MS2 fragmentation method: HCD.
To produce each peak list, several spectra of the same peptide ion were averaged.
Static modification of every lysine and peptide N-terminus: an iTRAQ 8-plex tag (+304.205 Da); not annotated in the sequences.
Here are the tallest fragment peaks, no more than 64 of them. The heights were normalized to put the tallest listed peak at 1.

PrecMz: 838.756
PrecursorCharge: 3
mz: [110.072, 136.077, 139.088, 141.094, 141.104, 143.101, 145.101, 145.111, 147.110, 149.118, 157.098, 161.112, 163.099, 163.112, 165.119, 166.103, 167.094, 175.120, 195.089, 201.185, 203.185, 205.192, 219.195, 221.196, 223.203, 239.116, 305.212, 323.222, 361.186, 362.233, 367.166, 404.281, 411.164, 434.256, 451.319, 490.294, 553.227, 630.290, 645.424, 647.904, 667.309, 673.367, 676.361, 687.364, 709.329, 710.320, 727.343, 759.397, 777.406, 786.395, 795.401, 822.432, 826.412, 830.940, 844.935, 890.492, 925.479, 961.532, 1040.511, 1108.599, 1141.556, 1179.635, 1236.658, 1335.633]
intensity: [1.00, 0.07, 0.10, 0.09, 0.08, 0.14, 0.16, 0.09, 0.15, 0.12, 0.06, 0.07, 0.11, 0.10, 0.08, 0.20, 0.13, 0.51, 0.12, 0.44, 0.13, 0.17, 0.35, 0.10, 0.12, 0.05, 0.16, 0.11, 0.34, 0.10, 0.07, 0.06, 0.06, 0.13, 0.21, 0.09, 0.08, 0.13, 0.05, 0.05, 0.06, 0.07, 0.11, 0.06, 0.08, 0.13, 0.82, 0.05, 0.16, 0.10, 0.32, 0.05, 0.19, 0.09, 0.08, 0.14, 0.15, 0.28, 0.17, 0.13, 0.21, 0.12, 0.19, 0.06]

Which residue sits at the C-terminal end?
Arginine (R).

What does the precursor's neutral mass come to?
2513.246 Da; that is (m/z − 1.00728) times 3.

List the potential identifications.
GQGETLAFAGHTDVVPPGDADR
Confidence: 0.99

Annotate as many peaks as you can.
H immonium: 110.07
int(GH-CO): 167.09
y1: 175.12
int(GH): 195.09
int(HT): 239.12
tag ion: 305.21
y3: 361.19
b1: 362.23
int(PPGD): 367.17
int(GHTD): 411.16
b2: 490.29
int(PPGDAD): 553.23
y6: 630.29
b4: 676.36
b11²⁺: 687.36
y7-H2O: 709.33
y7-NH3: 710.32
y7: 727.34
b5-H2O: 759.40
b5: 777.41
b13-H2O²⁺: 786.40
b13²⁺: 795.40
y8: 826.41
b14²⁺: 844.94
b6: 890.49
y9: 925.48
b7: 961.53
y10: 1040.51
b8: 1108.60
y11: 1141.56
b9: 1179.64
b10: 1236.66
y13: 1335.63

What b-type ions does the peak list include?
b1, b2, b4, b5, b6, b7, b8, b9, b10, b11, b13 and b14.

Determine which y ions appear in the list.
y1, y3, y6, y7, y8, y9, y10, y11 and y13.